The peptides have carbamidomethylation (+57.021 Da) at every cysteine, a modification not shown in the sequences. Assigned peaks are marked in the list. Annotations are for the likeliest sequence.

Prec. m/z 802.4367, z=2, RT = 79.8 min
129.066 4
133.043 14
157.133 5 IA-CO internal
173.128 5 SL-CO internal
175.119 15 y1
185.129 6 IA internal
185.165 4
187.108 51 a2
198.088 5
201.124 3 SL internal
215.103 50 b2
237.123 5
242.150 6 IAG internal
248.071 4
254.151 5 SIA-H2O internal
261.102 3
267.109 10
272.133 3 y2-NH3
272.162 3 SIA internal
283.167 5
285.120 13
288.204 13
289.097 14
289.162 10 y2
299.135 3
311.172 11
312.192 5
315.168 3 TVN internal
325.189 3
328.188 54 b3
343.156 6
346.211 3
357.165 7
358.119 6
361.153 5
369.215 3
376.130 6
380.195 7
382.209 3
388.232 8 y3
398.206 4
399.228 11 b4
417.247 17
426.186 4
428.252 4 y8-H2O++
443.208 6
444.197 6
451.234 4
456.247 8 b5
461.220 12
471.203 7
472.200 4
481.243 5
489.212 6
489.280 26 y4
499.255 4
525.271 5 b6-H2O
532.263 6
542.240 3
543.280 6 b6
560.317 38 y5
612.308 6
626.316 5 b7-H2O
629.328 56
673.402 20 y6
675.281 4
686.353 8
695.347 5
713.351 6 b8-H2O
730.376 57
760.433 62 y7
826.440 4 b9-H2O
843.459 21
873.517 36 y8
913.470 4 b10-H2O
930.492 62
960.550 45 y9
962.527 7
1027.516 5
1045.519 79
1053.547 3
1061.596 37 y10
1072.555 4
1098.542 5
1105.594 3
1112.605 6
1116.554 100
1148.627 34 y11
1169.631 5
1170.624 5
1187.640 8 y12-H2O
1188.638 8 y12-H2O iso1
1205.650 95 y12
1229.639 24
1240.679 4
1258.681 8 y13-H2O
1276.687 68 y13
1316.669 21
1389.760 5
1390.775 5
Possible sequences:
* DVIAGSTSLSIATVNR (almost certain, 99%)
Modifications: none
Formula: C67H118N20O25
Monoisotopic mass: 1602.8577 Da
Intensity explained: 50%
Protein match: Transcriptional regulator Rv0485 (Rv0485, P9WKV1)
Taxon: Mycobacterium tuberculosis
Likely also present: AGCSLADSITPDELR [z=2] - b2 129.066, y2 288.204, b3 289.097, b4 376.130, y3 417.247, b5 489.212, y5 629.328, b7 675.281, y6 730.376, y7 843.459, y8 930.492, y9 1045.519, y10 1116.554, y11 1229.639, y12 1316.669

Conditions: Material from Mycobacterium tuberculosis H37Rv was analysed. Digest: trypsin. Instrument for these spectra: Orbitrap Eclipse.